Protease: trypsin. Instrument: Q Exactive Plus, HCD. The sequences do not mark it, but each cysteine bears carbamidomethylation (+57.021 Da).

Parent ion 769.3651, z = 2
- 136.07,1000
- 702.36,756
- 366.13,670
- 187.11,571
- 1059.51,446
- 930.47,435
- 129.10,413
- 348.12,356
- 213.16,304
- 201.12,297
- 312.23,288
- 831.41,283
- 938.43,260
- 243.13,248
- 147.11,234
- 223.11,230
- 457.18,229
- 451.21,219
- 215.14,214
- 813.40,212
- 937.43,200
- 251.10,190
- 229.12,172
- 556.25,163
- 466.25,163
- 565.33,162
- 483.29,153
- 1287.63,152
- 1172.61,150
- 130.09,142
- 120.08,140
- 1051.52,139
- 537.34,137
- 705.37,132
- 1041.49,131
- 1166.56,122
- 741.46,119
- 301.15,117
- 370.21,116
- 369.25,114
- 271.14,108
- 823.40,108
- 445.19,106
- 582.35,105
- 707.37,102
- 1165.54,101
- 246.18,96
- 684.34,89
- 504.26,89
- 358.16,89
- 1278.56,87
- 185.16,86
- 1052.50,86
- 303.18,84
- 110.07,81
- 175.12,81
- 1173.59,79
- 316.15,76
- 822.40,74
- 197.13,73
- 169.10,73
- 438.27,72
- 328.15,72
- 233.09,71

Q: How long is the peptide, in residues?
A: Peptide length = 13 residues.

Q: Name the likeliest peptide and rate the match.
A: {"YSDIEVEPTEEVK": 0.99}

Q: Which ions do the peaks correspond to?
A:
- y1-H2O, 129.10
- y1-NH3, 130.09
- imm(Y), 136.07
- y1, 147.11
- int(DI-CO), 201.12
- a2, 223.11
- int(DI), 229.12
- b2-H2O, 233.09
- y2, 246.18
- b2, 251.10
- int(SDI), 316.15
- int(EPT), 328.15
- b3-H2O, 348.12
- int(DIE), 358.16
- b3, 366.13
- int(SDIE), 445.19
- y4, 504.26
- y6-H2O, 684.34
- y6, 702.36
- y7-H2O, 813.40
- y7, 831.41
- y8, 930.47
- y9-H2O, 1041.49
- y9, 1059.51
- y10, 1172.61
- y11, 1287.63
Likely co-fragmented peptide: IEQNLDDAAVYAGR, 2+, precursor 767.88. Ions: y1 175.12, b2 243.13, y3 303.18, y7 707.37, y8 822.40, y9 937.43